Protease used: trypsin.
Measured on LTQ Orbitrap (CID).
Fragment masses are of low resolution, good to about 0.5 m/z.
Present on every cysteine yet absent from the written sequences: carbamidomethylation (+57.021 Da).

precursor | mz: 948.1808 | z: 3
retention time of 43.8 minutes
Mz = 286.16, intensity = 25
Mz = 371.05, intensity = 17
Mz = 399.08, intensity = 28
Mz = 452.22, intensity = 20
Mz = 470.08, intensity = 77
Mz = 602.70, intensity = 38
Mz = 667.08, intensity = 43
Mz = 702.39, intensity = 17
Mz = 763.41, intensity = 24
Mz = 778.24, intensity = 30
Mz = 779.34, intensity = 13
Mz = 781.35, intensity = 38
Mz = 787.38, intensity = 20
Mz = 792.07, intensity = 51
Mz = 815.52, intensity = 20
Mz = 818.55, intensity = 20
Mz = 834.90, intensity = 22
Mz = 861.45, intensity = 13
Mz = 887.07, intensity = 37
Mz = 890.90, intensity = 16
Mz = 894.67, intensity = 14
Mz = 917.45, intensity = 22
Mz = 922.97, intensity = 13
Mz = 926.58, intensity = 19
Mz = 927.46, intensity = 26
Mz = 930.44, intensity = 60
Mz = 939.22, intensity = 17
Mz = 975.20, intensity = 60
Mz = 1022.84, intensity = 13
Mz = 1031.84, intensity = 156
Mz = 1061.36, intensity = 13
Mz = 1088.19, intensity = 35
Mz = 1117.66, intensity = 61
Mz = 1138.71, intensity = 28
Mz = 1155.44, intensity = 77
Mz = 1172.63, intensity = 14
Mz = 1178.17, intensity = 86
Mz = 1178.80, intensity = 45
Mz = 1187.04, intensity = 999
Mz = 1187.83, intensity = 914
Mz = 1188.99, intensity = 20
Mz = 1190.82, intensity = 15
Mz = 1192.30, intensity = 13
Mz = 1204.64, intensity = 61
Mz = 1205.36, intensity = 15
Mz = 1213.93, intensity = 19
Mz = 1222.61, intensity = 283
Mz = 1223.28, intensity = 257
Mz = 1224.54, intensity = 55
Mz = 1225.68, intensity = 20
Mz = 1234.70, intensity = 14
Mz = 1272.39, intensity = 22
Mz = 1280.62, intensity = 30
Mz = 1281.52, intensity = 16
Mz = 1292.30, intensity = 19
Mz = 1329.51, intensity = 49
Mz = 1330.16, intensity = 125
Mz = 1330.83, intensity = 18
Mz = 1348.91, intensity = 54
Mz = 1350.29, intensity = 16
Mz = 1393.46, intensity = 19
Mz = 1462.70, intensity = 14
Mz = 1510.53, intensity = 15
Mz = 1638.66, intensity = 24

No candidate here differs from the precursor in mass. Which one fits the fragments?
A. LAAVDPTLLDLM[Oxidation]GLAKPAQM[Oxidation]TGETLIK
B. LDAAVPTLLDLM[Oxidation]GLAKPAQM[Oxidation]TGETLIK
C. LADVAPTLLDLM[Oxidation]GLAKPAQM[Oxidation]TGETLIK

Best fit: C

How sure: 0.99
Fragment assignments:
399.08,b4
452.22,b5-H2O
470.08,b5
602.70,y11++
667.08,y12++
763.41,b8-H2O
781.35,b8
815.52,y23+++
887.07,y25+++
917.45,y17++
975.20,y18++
1031.84,y19++
1088.19,y20++
1138.71,y21++
1178.17,y22-H2O++
1187.04,y22++
1204.64,y11
1222.61,y23++
1272.39,y24++
1330.16,y25++
1348.91,b26++
1638.66,b16